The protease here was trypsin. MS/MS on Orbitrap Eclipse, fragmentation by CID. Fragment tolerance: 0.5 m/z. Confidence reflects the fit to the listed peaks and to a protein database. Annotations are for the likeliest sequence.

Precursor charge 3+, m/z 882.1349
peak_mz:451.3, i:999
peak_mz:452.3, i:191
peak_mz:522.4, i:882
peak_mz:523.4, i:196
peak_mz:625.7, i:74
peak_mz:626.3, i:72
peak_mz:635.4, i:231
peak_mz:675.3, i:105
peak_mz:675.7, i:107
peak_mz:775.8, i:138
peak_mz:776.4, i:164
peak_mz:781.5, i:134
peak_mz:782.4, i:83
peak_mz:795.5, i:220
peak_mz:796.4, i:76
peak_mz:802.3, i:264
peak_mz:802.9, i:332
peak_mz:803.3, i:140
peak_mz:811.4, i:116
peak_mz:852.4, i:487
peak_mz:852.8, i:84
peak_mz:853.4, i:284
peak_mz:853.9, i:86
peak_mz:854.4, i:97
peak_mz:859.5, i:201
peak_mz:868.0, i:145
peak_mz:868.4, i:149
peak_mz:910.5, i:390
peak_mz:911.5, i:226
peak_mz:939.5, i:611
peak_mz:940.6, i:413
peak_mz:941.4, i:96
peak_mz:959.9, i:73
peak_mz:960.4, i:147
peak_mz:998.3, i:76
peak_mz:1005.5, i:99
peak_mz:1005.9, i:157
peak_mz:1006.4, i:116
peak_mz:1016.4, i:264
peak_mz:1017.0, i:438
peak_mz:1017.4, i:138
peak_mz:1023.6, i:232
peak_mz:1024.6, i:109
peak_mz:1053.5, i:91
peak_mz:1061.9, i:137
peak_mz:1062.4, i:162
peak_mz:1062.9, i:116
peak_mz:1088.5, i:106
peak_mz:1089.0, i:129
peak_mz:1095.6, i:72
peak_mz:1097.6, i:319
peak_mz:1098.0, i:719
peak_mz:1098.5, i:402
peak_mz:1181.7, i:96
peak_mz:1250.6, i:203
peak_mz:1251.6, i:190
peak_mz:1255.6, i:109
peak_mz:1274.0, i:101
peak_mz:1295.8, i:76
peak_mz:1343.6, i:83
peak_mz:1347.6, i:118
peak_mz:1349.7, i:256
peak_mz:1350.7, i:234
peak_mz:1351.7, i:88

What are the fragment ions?
y1	451.3
y2	522.4
y3	635.4
y4	795.5
y5	910.5
y6	1023.6
y8	1181.7
y9	1295.8
y13 2+	853.9
b6	781.5
b7	852.4
b8	939.5
b11	1250.6
b11 2+	625.7
b12	1349.7
b12 2+	675.3
b14 2+	775.8
b15 2+	811.4
b16 2+	868.4
b20 2+	1098.0
b20-H2O 2+	1088.5
y1 isotope	452.3
y2 isotope	523.4
b6 isotope	782.4
y4 isotope	796.4
y5 isotope	911.5
b8 isotope	940.6
y6 isotope	1024.6
b11 isotope	1251.6
b12 isotope	1350.7

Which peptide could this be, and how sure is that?
[TMTpro]-AAGGGYASPDVVNSALDC[Carbamidomethyl]LAK[TMTpro] (99%)

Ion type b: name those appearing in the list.
b6, b7, b8, b11, b12, b14, b15, b16 and b20.